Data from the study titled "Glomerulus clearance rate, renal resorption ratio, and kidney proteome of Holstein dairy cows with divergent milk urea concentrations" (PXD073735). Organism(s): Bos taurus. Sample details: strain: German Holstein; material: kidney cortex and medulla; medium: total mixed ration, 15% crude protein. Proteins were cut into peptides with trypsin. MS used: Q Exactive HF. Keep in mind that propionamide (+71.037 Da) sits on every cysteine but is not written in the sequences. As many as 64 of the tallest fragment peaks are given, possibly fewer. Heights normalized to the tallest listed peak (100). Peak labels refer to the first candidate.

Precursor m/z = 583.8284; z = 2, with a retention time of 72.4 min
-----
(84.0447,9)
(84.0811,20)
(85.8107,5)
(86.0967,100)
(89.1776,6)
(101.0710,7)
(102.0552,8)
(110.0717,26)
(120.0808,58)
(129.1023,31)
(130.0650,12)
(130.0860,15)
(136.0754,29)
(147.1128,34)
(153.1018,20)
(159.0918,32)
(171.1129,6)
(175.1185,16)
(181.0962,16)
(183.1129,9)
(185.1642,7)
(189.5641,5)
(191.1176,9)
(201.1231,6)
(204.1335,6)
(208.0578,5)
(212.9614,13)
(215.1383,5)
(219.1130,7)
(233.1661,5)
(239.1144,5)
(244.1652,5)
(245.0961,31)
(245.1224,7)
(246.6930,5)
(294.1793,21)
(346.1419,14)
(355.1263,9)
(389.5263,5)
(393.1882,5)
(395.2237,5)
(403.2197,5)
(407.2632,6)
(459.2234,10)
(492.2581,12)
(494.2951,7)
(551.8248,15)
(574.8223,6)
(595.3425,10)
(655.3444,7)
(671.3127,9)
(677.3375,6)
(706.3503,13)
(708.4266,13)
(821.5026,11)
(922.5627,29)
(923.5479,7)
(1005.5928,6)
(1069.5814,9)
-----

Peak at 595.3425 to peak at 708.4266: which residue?
The gap comes to 113.0841. The residue that fits is leucine or isoleucine (L/I), residue mass 113.0841.

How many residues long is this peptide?
10 amino acid residues.

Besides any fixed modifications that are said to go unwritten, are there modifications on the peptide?
Yes. Reportable: oxidation on M2.

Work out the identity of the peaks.
147.1128 y1, 294.1793 y2, 407.2632 y3, 494.2951 y4, 595.3425 y5, 708.4266 y6, 821.5026 y7, 922.5627 y8, 1069.5814 y9, 245.0961 b2, 346.1419 b3, 459.2234 b4, 129.1023 y1-H2O, 130.0860 y1-NH3, 1005.5928 y9-CH4SO, 181.0962 b2-CH4SO, 655.3444 b6-H2O, 551.8248 precursor-CH4SO++, 574.8223 precursor-H2O++, 183.1129 internal SL-H2O, 201.1231 internal SL, 215.1383 internal TL, 84.0811 immonium K-NH3, 86.0967 immonium L/I, 120.0808 immonium F

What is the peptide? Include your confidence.
PM(+15.99)TLLTSLFK
Confidence in the match: 98%
Alternatives: nothing close

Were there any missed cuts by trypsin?
Zero missed sites.

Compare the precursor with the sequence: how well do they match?
Using the theoretical m/z of 583.8281, one obtains an error of +0.5 ppm.

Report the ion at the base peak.
The peak at m/z 86.0967 is immonium L/I: the immonium ion of leucine or isoleucine.